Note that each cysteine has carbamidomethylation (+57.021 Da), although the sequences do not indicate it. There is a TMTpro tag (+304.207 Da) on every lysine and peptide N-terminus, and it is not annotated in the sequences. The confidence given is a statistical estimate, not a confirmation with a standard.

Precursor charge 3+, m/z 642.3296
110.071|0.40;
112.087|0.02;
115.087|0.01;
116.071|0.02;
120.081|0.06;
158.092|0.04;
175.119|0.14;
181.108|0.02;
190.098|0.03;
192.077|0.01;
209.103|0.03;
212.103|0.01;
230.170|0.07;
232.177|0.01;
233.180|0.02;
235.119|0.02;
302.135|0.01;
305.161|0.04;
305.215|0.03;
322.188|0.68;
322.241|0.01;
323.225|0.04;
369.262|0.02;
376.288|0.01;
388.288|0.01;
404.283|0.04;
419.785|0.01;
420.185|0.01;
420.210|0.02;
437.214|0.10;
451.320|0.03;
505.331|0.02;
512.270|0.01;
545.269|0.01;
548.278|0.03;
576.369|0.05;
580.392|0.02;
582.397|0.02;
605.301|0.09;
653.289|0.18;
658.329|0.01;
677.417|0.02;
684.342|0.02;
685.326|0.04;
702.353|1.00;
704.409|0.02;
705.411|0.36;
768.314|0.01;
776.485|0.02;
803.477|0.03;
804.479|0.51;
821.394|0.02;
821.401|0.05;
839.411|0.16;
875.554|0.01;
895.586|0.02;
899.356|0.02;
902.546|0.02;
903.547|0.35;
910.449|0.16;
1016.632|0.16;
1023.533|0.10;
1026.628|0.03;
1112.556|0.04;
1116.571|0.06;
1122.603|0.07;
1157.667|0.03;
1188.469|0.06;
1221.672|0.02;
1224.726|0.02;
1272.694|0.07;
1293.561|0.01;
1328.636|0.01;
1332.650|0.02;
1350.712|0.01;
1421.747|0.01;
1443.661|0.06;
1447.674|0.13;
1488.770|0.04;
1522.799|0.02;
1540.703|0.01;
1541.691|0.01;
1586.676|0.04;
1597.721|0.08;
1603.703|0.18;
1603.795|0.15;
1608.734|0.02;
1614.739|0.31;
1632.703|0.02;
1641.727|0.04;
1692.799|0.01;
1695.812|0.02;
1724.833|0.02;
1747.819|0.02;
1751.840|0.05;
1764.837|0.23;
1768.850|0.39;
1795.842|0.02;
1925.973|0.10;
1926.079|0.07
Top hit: KTGMMDTDDFR (prob. 0.99)
PTMs: only the fixed ones | Elemental formula: C69[13C]14H135N17[15N]4O26S2 | Precursor error: -0.5 ppm | Explained intensity: 22% | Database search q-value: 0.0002 | Protein: Actinin, alpha 1 (Actn1, Q6T487) | Position in protein: 789-799 | Taxon: Rattus norvegicus | Measured neutral mass: 1923.967 Da
Explained peaks: 112.087 -> immonium R-NH3 | 120.081 -> immonium F | 158.092 -> y1-NH3 | 175.119 -> y1 | 305.161 -> y2-NH3 | 305.215 -> intact tag | 322.188 -> y2 | 369.262 -> b1^2 | 419.785 -> b2^2 | 420.185 -> y3-NH3 | 437.214 -> y3 | 653.289 -> y5 | 768.314 -> y6 | 895.586 -> b3 | 899.356 -> y7 | 1026.628 -> b4 | 1157.667 -> b5 | 1188.469 -> y10 | 1272.694 -> b6 | 1488.770 -> b8 | 1603.795 -> b9
Further peaks fit a co-eluting peptide: VTAEVVLAHPGGGSTAR (3+), giving 505.331 -> b2 | 548.278 -> y6 | 576.369 -> b3 | 605.301 -> y7 | 702.353 -> y8 | 705.411 -> b4 | 804.479 -> b5 | 839.411 -> y9 | 903.547 -> b6 | 910.449 -> y10 | 1016.632 -> b7 | 1023.533 -> y11 | 1122.603 -> y12 | 1221.672 -> y13 | 1224.726 -> b9 | 1350.712 -> y14 | 1421.747 -> y15 | 1522.799 -> y16

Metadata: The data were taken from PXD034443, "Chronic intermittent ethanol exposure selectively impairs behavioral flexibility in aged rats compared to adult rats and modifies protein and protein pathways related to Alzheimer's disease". The sample analysed here came from Rattus norvegicus. Recorded for this sample: material: hippocampus; time: young adult (8 weeks old at start); tmt mix: ethanol gavage and water gavage rats; fraction: 3. Protein cleavage by trypsin. Mass spectrometer: Q Exactive HF.